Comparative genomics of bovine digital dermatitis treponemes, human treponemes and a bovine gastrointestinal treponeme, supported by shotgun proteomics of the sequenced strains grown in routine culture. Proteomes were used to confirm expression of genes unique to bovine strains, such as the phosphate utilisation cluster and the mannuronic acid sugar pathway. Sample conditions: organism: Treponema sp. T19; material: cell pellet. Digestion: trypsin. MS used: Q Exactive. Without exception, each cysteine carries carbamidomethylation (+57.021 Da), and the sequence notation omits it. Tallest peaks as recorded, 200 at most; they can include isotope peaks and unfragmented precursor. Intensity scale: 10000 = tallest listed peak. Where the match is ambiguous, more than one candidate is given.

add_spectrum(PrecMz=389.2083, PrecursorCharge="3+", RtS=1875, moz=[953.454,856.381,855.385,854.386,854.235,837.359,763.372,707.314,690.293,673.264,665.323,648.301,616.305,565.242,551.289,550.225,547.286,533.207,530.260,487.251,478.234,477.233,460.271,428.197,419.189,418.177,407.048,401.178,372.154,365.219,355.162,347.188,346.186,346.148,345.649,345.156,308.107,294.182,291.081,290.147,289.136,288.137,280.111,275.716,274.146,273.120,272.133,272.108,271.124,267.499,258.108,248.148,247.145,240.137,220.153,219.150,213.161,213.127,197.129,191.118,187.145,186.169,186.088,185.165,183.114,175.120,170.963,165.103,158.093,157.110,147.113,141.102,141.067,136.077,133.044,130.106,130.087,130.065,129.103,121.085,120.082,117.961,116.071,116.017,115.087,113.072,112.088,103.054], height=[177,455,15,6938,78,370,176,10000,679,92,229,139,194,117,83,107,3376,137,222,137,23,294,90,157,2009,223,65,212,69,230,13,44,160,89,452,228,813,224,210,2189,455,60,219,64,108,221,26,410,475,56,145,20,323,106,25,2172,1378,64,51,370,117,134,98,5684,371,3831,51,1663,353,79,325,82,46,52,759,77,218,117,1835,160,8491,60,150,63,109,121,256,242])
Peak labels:
- y1, 175.120
- y2, 290.147
- y3, 419.189
- y4, 547.286
- y4^2, 274.146
- y5, 707.314
- y6, 854.386
- y7, 953.454
- y7^2, 477.233
- b2, 213.161
- y1-H2O, 157.110
- y1-NH3, 158.093
- y2-H2O, 272.133
- y2-NH3, 273.120
- y3-H2O, 401.178
- y4-NH3, 530.260
- y5-NH3, 690.293
- y5-H2O^2, 345.156
- y5-NH3^2, 345.649
- y6-NH3, 837.359
- a2, 185.165
- internal VF-CO, 219.150
- internal VF, 247.145
- internal FC-CO, 280.111
- internal CK, 289.136
- internal FC, 308.107
- internal CKE, 418.177
- internal CKED, 533.207
- internal FCKE, 565.242
- immonium R-NH3, 112.088
- immonium F, 120.082
- immonium C(cam), 133.044
- immonium F+i, 121.085
- a2+i, 186.169
- internal VF-CO+i, 220.153
- internal VF+i, 248.148
- y5-NH3^2+i, 346.148
- y6+i, 855.385
Possible peptides:
- VLVFCKEDR, 99%
Formula: C51H84N14O15S | Theoretical neutral mass: 1164.5961 Da | Precursor error: +5.9 ppm | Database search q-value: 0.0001 | Protein match: Large ribosomal subunit protein uL1 (rplA, A0AA87NLR8) | Precursor neutral mass: 1164.603 Da